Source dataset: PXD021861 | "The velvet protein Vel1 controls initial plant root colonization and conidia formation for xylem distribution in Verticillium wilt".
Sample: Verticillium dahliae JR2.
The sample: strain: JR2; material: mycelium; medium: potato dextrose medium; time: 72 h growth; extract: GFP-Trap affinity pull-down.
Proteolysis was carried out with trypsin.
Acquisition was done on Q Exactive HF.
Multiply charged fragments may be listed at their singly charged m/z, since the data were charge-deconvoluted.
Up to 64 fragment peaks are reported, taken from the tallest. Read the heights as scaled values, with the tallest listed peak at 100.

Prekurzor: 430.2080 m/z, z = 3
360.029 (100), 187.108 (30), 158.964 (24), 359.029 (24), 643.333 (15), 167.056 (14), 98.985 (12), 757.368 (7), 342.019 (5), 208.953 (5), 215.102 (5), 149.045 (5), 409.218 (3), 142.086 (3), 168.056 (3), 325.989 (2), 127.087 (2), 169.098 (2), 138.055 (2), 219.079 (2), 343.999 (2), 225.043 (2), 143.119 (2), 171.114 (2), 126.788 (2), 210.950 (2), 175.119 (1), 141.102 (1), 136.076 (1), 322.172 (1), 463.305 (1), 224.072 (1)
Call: DVVAM[Oxidation]NPHSFR - 0.99
Mods: oxidation on M5
Elemental formula: C55H85N17O17S
Calculated monoisotopic mass: 1287.6030 Da
Matched intensity: 22%
Cleavages seen: 5 of 10
Order not fixed by the main ion series: D1-V2, V3-M5, P7-H8, S9-F10
Ion assignments: 175.119 (y1+) | 187.108 (a2+) | 215.102 (b2+) | 322.172 (y5++) | 409.218 (y3+) | 643.333 (y5+) | 757.368 (y6+)